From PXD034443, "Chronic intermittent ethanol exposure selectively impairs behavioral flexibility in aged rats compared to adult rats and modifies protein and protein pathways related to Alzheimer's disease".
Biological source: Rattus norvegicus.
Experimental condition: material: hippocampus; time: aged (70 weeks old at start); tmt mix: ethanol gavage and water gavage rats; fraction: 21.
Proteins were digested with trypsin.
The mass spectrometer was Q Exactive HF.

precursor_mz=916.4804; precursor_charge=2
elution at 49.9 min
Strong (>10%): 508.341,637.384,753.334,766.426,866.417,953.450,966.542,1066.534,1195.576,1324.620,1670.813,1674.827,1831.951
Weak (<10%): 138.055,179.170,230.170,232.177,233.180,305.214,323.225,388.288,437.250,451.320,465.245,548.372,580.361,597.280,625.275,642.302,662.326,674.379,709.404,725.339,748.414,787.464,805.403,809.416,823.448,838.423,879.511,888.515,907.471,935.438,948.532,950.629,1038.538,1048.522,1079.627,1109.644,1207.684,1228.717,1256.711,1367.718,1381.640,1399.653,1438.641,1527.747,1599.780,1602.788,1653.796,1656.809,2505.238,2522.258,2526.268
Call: (+304.21)-C(+57.02)C(+57.02)QISIEEGK(+304.21) - 99%
Mods: a TMTpro tag on the N-terminus, carbamidomethylation on C1, carbamidomethylation on C2 and a TMTpro tag on K10
Molecular formula: C64[13C]14H132N16[15N]4O25S2
Mass error: -0.1 ppm
Share of listed intensity explained: 65%
Precursor neutral mass: 1830.946 Da
Residues the ladder does not order: none
Marked peaks:
305.21	tag ion
437.25	a1
451.32	y1
465.25	b1
508.34	y2
597.28	a2
625.28	b2
637.38	y3
725.34	a3
748.41	y4-18
753.33	b3
766.43	y4
838.42	a4
866.42	b4
879.51	y5
907.47	p-18(2+)
935.44	b5-18
948.53	y6-18
953.45	b5
966.54	y6
1038.54	a6
1048.52	b6-18
1066.53	b6
1079.63	y7
1195.58	b7
1207.68	y8
1324.62	b8
1367.72	y9
1381.64	b9
1831.95	p